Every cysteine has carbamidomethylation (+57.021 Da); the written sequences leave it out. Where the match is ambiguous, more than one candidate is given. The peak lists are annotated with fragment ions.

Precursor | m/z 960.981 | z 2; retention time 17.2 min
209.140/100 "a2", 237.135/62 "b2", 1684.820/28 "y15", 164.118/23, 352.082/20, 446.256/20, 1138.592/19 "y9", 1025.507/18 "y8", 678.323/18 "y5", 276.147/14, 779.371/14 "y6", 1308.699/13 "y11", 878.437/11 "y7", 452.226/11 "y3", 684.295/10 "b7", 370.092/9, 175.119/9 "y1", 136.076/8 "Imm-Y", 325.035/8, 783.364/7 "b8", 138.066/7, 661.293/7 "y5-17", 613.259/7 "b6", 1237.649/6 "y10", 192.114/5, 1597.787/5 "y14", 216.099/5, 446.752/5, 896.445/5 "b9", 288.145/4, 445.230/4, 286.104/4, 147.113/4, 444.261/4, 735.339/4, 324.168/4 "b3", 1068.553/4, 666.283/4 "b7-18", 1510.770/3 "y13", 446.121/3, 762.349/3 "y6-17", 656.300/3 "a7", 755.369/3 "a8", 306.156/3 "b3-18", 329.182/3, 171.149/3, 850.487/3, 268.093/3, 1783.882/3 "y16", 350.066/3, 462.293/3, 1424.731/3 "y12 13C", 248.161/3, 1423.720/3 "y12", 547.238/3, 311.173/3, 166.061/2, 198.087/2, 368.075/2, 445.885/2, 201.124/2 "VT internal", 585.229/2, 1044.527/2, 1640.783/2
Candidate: HVSSSDAVLFVTPEYNR
Probability correct: 99%
Modifications: none; Monoisotopic mass: 1919.9377 Da; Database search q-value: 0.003; Measured neutral mass: 1919.947 Da; Peptide ends: one end was not made by the enzyme

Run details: Proteins were subjected to digestion with trypsin. Instrument: Q Exactive, HCD.